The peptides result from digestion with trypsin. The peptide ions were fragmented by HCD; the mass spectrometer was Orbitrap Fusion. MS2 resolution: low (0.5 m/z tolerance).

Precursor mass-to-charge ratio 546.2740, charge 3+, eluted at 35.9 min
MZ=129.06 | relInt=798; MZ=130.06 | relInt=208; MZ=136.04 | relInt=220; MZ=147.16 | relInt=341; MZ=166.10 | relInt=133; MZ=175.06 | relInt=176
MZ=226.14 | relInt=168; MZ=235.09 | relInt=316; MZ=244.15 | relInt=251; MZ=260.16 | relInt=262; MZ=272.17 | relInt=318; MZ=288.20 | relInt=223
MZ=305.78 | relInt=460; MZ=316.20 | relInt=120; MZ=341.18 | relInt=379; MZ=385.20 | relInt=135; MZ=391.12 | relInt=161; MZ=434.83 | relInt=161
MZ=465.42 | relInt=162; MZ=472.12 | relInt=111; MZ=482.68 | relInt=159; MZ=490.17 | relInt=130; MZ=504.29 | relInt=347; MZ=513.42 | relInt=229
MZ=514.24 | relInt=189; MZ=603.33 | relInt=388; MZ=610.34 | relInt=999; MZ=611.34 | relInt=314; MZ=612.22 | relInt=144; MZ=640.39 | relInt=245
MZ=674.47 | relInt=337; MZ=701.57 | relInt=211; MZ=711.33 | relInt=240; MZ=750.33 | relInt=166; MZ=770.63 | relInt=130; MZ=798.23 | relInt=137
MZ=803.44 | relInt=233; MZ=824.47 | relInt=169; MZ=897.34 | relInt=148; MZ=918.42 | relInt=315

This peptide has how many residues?
14 residues long.

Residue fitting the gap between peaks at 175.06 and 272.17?
Here the gap is 97.11, a match for proline (P) with its residue mass of 97.05.

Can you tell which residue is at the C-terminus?
R, arginine.

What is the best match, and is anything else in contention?
PHDDFADKTPQLPR (prob. 99%)

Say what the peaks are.
175.06 [y1+]; 235.09 [b2+]; 272.17 [y2+]; 305.78 [y5++]; 385.20 [y3+]; 513.42 [y9++ or y4+]; 610.34 [y5+]; 611.34 [y5+ iso1]; 674.47 [b12-H2O++]; 711.33 [y6+]; 770.63 [y13++]; 798.23 [b7+]

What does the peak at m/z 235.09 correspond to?
m/z 235.09 is b2+: the first 2 residues (PH), charge 1+.